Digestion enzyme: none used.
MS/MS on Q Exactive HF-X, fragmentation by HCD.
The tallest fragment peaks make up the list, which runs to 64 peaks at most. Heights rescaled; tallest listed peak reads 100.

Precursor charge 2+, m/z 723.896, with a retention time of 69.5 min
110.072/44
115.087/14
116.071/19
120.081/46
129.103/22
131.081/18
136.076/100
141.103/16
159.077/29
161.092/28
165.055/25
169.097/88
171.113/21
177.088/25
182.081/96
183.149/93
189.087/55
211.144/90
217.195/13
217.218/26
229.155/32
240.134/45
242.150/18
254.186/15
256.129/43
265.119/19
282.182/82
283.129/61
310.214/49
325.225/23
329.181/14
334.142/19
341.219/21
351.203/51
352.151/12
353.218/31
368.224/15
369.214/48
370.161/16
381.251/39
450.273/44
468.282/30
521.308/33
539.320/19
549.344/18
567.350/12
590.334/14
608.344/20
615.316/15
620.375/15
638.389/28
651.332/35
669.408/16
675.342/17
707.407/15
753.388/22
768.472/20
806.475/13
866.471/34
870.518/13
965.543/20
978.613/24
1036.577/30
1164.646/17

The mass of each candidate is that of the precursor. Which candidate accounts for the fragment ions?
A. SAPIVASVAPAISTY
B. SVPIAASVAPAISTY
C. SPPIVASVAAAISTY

Option A.

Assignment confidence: 98%
Fragment ions: 131.081 (a2+), 136.076 (Imm-Y), 159.077 (b2+), 182.081 (y1+), 240.134 (int. APA), 256.129 (b3+), 265.119 (y2-H2O+), 282.182 (int. API), 283.129 (y2+), 310.214 (int. PIV), 329.181 (int. ASVA), 341.219 (a4+), 351.203 (b4-H2O+), 352.151 (y3-H2O+), 353.218 (int. APAI), 369.214 (b4+), 370.161 (y3+), 381.251 (int. APIV), 450.273 (b5-H2O+), 468.282 (b5+), 521.308 (b6-H2O+), 539.320 (b6+), 567.350 (int. PIVASV), 608.344 (b7-H2O+), 651.332 (y6+), 707.407 (b8-H2O+)